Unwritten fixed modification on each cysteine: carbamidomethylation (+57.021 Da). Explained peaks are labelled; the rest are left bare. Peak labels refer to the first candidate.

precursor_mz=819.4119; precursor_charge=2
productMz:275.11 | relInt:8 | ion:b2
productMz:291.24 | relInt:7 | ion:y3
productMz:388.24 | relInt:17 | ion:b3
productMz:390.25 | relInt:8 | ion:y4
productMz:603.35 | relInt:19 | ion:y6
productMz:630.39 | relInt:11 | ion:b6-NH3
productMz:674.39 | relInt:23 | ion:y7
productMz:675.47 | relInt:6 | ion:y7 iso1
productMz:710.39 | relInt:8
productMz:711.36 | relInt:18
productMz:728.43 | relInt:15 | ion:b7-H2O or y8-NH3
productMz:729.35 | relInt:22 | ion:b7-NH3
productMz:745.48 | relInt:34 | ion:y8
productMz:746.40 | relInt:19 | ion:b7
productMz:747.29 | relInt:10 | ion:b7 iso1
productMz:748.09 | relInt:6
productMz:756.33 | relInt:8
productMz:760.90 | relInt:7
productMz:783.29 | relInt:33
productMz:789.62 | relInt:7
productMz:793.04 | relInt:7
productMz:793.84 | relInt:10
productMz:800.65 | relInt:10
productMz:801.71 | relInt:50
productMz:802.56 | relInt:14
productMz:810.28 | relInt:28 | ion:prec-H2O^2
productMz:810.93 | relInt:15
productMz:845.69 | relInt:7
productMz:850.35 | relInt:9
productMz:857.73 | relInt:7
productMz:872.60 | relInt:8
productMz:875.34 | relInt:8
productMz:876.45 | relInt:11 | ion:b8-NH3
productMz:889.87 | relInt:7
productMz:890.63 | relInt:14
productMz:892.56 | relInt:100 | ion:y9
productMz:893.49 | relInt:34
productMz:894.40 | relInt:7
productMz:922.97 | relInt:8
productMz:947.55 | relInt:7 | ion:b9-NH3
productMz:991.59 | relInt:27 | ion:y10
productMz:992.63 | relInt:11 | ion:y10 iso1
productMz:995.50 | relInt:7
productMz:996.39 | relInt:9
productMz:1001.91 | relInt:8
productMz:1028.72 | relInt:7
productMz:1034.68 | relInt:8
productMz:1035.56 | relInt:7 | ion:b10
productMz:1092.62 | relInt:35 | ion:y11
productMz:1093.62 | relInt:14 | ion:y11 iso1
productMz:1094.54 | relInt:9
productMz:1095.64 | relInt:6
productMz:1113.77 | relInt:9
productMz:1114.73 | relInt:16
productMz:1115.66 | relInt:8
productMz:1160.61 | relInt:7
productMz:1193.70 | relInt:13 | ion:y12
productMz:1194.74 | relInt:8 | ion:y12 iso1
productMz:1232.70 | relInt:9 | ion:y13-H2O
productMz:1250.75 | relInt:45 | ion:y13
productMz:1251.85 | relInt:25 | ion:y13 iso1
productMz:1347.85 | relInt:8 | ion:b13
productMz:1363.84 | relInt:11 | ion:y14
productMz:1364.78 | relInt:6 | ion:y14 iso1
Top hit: CNIGTTVFAANVVGSK, 0.99
Mods: only the fixed ones; Calculated mass: 1636.8243 Da; Error: -9.2 ppm; Share of listed intensity explained: 59%; Bonds covered: 11 of 15; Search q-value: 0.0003; From protein: Flagellar associated protein (CHLRE_12g487700v5, A0A2K3D2B3); Position in protein: 675-690; Protein's organism: Chlamydomonas reinhardtii; Neutral mass: 1636.809 Da; Order not fixed by the main ion series: C1-N2, N11-V12, G14-K16

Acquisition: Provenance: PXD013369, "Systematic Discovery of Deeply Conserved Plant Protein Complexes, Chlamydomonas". The origin of the sample is Chlamydomonas reinhardtii. Sample conditions: run type: fraction series; strain: UTEX 2337 (cell wall-less); material: whole cells; extract: nuclear extract (CelLytic PN kit); method: size exclusion fractionation (BioSep-SEC-s4000), Orbitrap Fusion; fraction: 34. enzyme=trypsin. The fragment scans are low resolution (about ±0.5 m/z).